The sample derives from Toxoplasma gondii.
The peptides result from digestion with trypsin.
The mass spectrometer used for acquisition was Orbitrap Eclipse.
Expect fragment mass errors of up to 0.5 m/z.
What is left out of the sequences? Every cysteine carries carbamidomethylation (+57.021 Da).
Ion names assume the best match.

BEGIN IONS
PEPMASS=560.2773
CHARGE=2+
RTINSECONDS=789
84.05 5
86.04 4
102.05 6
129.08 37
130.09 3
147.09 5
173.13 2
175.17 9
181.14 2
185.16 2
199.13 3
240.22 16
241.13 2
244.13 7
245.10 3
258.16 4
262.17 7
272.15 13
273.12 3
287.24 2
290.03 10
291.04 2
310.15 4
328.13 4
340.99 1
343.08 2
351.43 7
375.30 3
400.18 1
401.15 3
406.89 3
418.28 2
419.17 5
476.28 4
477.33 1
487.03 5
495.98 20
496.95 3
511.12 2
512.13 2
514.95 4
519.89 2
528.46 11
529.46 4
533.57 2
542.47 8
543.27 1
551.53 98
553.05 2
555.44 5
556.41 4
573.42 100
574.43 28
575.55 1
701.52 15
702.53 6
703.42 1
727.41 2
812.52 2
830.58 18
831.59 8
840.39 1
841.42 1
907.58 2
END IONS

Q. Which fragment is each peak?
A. y(1) (175.17), y(3) (375.30), y(4) (476.28), y(5) (573.42), y(6) (701.52), y(6)^2 (351.43), y(7) (830.58), y(8)^2 (495.98), b(2) (290.03), b(3) (419.17), y(2)-H2O (244.13), y(5)-H2O (555.44), b(2)-H2O (272.15), b(3)-H2O (401.15), a(1) (102.05), prec-H2O^2 (551.53), imm(L/I) (86.04), y(4) isotope (477.33), y(5) isotope (574.43), y(6) isotope (702.53), y(7) isotope (831.59)

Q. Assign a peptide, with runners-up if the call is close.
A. ECEKPTLSR [almost certain]